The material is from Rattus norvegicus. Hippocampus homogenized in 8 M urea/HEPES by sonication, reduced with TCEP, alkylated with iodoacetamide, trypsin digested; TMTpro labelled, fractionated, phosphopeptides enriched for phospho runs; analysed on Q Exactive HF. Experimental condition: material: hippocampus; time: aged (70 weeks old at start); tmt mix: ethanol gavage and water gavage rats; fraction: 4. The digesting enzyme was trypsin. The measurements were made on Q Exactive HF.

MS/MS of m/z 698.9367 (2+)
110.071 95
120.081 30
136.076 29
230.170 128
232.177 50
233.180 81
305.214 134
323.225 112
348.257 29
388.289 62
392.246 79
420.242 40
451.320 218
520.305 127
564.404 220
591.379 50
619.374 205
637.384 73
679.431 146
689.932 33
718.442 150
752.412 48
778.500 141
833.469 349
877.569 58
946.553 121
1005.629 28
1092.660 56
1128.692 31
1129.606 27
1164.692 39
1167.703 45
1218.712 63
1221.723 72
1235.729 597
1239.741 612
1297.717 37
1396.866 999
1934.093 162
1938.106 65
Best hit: [+304.2071]-SQVVDLK[+304.2071]
Conf.: 99%
Next best: none close
Elemental formula: C50[13C]14H111N11[15N]4O18
Calculated mass: 1395.8583 Da
Cleavages seen: 6 of 6
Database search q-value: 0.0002
Protein match: F-box protein 44 (Fbxo44, D4A6R1)
Protein positions: 226-232
Neutral mass: 1395.859 Da
Order not fixed by the main ion series: none
Fragment annotation:
  305.214 intact tag
  392.246 b1
  451.320 y1
  520.305 b2
  564.404 y2
  591.379 a3
  619.374 b3
  679.431 y3
  689.932 precursor-18^2
  718.442 b4
  778.500 y4
  833.469 b5
  877.569 y5
  946.553 b6
  1005.629 y6
  1396.866 precursor